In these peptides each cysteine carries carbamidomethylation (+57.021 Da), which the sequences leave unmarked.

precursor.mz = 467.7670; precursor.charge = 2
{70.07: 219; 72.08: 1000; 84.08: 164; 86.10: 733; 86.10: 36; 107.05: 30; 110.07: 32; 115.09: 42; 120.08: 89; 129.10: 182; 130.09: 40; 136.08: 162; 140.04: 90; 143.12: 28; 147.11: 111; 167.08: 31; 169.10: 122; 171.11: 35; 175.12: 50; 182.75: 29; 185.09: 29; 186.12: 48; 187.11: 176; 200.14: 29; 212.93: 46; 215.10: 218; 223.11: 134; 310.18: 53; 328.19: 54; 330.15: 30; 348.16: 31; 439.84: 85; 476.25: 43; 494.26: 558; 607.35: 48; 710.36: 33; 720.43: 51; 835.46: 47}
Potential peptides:
- VDLIPSYK, probability 70%
- VDLLPSYK, probability 30%
What each peak is for the first candidate: 147.11 y_1, 310.18 y_2, 494.26 y_4, 607.35 y_5, 720.43 y_6, 835.46 y_7, 215.10 b_2, 328.19 b_3, 129.10 y_1-18, 130.09 y_1-17, 476.25 y_4-18, 187.11 a_2, 167.08 int(PS-18), 185.09 int(PS), 330.15 int(PSY-18), 348.16 int(PSY), 70.07 P immonium, 72.08 V immonium, 84.08 K-17 immonium, 86.10 L/I immonium, 136.08 Y immonium

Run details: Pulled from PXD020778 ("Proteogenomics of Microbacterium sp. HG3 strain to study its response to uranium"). Organism(s): Microbacterium sp. The sample was digested using trypsin. Recorded on Q Exactive HF.